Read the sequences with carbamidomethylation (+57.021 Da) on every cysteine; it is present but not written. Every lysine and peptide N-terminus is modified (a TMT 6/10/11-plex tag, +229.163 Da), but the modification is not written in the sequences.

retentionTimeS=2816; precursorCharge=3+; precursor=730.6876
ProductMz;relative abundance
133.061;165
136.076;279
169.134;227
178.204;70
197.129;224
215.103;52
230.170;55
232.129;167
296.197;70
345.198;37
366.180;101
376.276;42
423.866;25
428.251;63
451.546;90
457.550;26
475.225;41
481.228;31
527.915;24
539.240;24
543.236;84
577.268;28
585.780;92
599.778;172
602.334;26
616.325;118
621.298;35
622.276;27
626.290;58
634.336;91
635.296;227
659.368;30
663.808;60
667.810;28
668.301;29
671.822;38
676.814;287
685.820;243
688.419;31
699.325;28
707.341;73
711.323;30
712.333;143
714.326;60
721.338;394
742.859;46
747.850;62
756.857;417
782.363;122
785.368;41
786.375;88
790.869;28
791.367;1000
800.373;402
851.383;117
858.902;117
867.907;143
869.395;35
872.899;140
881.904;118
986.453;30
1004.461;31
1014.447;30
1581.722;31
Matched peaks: y1 +N 133.06, y2 +V 232.13, y4 +PV 428.25, b1 +D 345.20, b3 +RD 616.33, b4²⁺ +N(deam) 366.18, b7²⁺ +HCG 543.24, b8²⁺ +L 599.78, b9²⁺ +A 635.30, b10²⁺ +T 685.82, b11²⁺ +A 721.34, b12²⁺ +A 756.86, b13²⁺ +S 800.37, b14²⁺ +Y 881.90, y2-NH3 215.10, b4-NH3 714.33, b5-NH3 851.38, b9-H2O²⁺ 626.29, b10-H2O²⁺ 676.81, b11-H2O²⁺ 712.33, b12-H2O²⁺ 747.85, b13-H2O 1581.72, b13-H2O²⁺ 791.37, b14-H2O²⁺ 872.90, internal PV-CO 169.13, internal PV 197.13, internal PVV 296.20, imm Y 136.08, cleaved tag 230.17
Proposed sequence: DRDN(deam)HCGLATAASYPVVN
Est. probability: 0.98
Competing matches: none in contention
PTMs: deamidation on N4
Monoisotopic mass: 2189.0374 Da
Matched intensity: 76%
Bond coverage: 13 of 17
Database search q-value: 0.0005
Source protein: Procathepsin L (Ctsl, P06797)
Observed mass: 2189.041 Da
Residues whose order the peaks leave open: R2-D3, H5-G7, P15-V16

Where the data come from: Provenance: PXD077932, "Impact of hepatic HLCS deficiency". organism=Mus musculus. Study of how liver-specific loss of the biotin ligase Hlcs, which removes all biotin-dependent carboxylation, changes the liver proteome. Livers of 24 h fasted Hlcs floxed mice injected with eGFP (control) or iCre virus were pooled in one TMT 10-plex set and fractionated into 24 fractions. Enzyme used for proteolysis: trypsin. Peptides were fragmented with HCD and the spectra were recorded on Orbitrap Fusion Lumos.